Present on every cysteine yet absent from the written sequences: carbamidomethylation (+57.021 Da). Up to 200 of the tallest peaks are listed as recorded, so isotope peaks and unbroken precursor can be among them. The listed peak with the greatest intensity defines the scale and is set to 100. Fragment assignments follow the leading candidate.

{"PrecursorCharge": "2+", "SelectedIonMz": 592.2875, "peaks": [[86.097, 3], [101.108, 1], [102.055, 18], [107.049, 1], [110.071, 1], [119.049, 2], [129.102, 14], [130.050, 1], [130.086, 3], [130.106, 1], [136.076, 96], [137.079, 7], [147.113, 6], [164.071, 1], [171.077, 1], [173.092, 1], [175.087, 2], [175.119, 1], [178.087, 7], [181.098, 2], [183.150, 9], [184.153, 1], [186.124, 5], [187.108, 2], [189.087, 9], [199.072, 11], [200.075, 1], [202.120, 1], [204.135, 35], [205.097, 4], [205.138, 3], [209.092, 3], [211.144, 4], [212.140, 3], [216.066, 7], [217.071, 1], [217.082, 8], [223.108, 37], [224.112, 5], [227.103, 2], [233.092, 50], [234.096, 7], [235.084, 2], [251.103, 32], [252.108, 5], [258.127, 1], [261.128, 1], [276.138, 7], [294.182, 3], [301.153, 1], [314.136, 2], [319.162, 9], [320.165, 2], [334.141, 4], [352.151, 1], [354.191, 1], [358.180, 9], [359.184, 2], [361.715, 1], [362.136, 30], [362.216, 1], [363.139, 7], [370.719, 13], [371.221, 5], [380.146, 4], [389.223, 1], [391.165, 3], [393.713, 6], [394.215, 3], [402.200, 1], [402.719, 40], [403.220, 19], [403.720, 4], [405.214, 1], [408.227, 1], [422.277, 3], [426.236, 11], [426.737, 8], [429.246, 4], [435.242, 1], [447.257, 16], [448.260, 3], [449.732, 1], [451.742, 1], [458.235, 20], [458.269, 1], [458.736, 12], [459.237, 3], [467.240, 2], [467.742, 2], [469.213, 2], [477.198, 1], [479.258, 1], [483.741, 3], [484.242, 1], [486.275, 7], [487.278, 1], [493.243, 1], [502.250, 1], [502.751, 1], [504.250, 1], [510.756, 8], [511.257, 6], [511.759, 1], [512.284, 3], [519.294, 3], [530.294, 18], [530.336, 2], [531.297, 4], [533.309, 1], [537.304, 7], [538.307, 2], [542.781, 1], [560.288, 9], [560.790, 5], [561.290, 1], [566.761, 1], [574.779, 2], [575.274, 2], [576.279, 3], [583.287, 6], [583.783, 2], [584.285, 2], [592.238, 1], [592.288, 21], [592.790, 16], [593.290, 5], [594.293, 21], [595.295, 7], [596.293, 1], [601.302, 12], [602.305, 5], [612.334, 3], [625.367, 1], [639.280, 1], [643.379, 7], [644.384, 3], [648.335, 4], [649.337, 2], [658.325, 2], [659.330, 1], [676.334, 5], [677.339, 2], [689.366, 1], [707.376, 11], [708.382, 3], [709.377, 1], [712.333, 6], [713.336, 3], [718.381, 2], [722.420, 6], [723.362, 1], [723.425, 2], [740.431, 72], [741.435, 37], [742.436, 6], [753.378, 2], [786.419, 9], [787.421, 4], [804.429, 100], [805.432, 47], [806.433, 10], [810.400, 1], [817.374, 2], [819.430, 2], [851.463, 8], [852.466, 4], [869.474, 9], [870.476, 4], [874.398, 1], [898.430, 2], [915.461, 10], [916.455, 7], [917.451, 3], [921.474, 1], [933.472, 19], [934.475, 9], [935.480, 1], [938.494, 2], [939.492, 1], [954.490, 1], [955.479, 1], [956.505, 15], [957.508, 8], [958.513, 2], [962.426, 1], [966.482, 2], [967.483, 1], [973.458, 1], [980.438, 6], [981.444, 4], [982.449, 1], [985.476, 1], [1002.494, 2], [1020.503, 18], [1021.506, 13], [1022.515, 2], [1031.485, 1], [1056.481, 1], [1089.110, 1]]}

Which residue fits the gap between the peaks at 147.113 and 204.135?
With a residue mass of 57.021, glycine (G) matches the gap of 57.022.

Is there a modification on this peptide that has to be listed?
Yes, list oxidation on M6.

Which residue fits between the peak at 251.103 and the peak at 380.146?
A difference of 129.043 is observed; it matches glutamate (E), residue mass 129.043.

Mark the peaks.
147.113 is y1 +K | 204.135 is y2 +G | 319.162 is y3 +D | 447.257 is y4 +K | 594.293 is y5 +M[Oxidation] | 707.376 is y6 +I | 354.191 is y6(2+) | 804.429 is y7 +P | 402.719 is y7(2+) | 933.472 is y8 +E | 467.240 is y8(2+) | 1020.503 is y9 +S | 510.756 is y9(2+) | 251.103 is b2 +YS | 380.146 is b3 +E | 477.198 is b4 +P | 980.438 is b8 | 129.102 is y1-H2O | 130.086 is y1-NH3 | 186.124 is y2-H2O | 187.108 is y2-NH3 | 301.153 is y3-H2O | 429.246 is y4-H2O | 530.294 is y5-CH4SO | 576.279 is y5-H2O | 643.379 is y6-CH4SO | 689.366 is y6-H2O | 740.431 is y7-CH4SO | 786.419 is y7-H2O | 370.719 is y7-CH4SO(2+) | 393.713 is y7-H2O(2+) | 869.474 is y8-CH4SO | 915.461 is y8-H2O | 435.242 is y8-CH4SO(2+) | 458.235 is y8-H2O(2+) | 956.505 is y9-CH4SO | 1002.494 is y9-H2O | 233.092 is b2-H2O | 362.136 is b3-H2O | 962.426 is b8-H2O | 973.458 is b9-CH4SO | 223.108 is a2 | 352.151 is a3 | 560.288 is parent-CH4SO(2+) | 583.287 is parent-H2O(2+) | 592.288 is parent(2+) | 183.150 is internal PI-CO | 189.087 is internal SE-CO | 199.072 is internal SE-H2O | 209.092 is internal EP-H2O | 211.144 is internal PI | 217.082 is internal SE | 227.103 is internal EP | 261.128 is internal IM[Oxidation] | 276.138 is internal M[Oxidation]K | 314.136 is internal SEP | 358.180 is internal PIM[Oxidation] | 389.223 is internal IM[Oxidation]K | 391.165 is internal M[Oxidation]KD | 486.275 is internal PIM[Oxidation]K | 504.250 is internal IM[Oxidation]KD | 601.302 is internal PIM[Oxidation]KD | 658.325 is internal PIM[Oxidation]KDG | 86.097 is imm(L/I) | 101.108 is imm(K) | 102.055 is imm(E) | 136.076 is imm(Y) | 130.106 is y1-H2O 13C | 137.079 is imm(Y) 13C | 184.153 is internal PI-CO 13C | 200.075 is internal SE-H2O 13C | 205.138 is y2 13C | 224.112 is a2 13C | 234.096 is b2-H2O 13C | 252.108 is b2 13C | 320.165 is y3 13C | 359.184 is internal PIM[Oxidation] 13C | 363.139 is b3-H2O 13C | 371.221 is y7-CH4SO(2+) 13C | 394.215 is y7-H2O(2+) 13C | 403.220 is y7(2+) 13C | 403.720 is y7(2+) 13C2 | 448.260 is y4 13C | 458.736 is y8-H2O(2+) 13C | 459.237 is y8-H2O(2+) 13C2 | 467.742 is y8(2+) 13C | 487.278 is internal PIM[Oxidation]K 13C | 511.257 is y9(2+) 13C | 511.759 is y9(2+) 13C2 | 531.297 is y5-CH4SO 13C | 560.790 is parent-CH4SO(2+) 13C | 561.290 is parent-CH4SO(2+) 13C2 | 583.783 is parent-H2O(2+) 13C | 584.285 is parent-H2O(2+) 13C2 | 592.790 is parent(2+) 13C | 593.290 is parent(2+) 13C2 | 595.295 is y5 13C | 596.293 is y5 13C2 | 602.305 is internal PIM[Oxidation]KD 13C | 644.384 is y6-CH4SO 13C | 659.330 is internal PIM[Oxidation]KDG 13C | 708.382 is y6 13C | 709.377 is y6 13C2 | 741.435 is y7-CH4SO 13C | 742.436 is y7-CH4SO 13C2 | 787.421 is y7-H2O 13C | 805.432 is y7 13C | 806.433 is y7 13C2 | 870.476 is y8-CH4SO 13C | 916.455 is y8-H2O 13C | 917.451 is y8-H2O 13C2 | 934.475 is y8 13C | 935.480 is y8 13C2 | 957.508 is y9-CH4SO 13C | 958.513 is y9-CH4SO 13C2 | 981.444 is b8 13C | 982.449 is b8 13C2 | 1021.506 is y9 13C | 1022.515 is y9 13C2

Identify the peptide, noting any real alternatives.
{"YSEPIM[Oxidation]KDGK": "confident, 99%"}

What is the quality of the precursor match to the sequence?
Calculated m/z: 592.2868; error: +1.2 ppm.

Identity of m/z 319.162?
The peak at m/z 319.162 is y3: the last 3 residues (DGK), charge 1+.

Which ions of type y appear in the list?
y1, y2, y3, y4, y5, y6, y7, y8 and y9.

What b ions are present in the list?
b2, b3, b4 and b8.